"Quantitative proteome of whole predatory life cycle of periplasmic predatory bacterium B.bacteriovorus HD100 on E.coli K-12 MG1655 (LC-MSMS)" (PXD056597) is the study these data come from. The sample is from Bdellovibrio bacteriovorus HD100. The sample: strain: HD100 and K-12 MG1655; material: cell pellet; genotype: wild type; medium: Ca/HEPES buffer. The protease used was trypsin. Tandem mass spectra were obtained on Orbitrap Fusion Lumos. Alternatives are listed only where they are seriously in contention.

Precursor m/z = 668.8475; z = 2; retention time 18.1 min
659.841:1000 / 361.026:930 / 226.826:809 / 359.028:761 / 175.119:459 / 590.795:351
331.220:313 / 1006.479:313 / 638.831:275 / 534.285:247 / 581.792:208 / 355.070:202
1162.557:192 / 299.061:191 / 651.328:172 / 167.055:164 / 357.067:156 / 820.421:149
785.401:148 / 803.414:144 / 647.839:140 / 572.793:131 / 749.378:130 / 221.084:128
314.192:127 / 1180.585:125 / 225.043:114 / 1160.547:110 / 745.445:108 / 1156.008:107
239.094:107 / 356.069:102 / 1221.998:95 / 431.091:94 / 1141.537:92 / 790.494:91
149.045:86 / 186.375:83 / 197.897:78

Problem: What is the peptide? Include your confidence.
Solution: (+304.21)-NDGASAADRR
Match confidence: near certain, 98%
Competing matches: n/a

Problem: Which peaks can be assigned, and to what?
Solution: y1 (175.119), y2-NH3 (314.192), y2 (331.220), b2 (534.285), b9-H2O 2+ (572.793), b9 2+ (581.792), prec-H2O 2+ (659.841), b5 (749.378), y8-H2O (785.401), y8 (803.414), b6 (820.421), b8 (1006.479)